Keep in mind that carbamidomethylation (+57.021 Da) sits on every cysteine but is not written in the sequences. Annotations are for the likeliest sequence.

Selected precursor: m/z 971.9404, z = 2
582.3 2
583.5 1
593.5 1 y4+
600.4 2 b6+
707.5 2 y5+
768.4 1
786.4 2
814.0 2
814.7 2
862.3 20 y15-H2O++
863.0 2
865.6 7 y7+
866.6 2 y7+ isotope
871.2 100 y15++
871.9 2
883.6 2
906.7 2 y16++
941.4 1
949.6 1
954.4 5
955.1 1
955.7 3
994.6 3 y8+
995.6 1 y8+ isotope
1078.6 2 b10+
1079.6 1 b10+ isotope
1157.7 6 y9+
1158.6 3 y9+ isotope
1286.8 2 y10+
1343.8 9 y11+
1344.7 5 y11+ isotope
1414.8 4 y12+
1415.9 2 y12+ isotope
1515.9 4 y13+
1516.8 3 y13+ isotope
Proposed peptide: MAPQTAGEYEGTNYQFK(+8), 99%
Modified residues: a heavy SILAC label on K17; Chemical formula: C79[13C]6H123N19[15N]2O29S; Share of listed intensity explained: 87%; Cleavages seen: 11 of 16; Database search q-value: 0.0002; Protein's organism: Staphylococcus aureus; Measured neutral mass: 1941.866 Da

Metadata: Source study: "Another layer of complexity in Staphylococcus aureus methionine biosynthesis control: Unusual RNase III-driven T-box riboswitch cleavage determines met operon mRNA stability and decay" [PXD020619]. The sample under study is from Staphylococcus aureus subsp. aureus str. Newman. The study examines how a T-box riboswitch and RNase III/RNase J-mediated RNA decay control the methionine biosynthesis operon metICFE-mdh in Staphylococcus aureus. For proteomics, bacteria grown in chemically defined medium without methionine were given methionine and sampled over time, both for label-free protein quantification and for protein half-life determination by a SILAC-style heavy/light arginine and lysine medium switch. Sample conditions: strain: Newman; material: cells; medium: chemically defined medium without methionine; treatment: methionine addition after methionine deprivation; dose: 10 mM methionine. The protease used was trypsin. Fragments were measured at unit resolution, so match them within 0.5 m/z.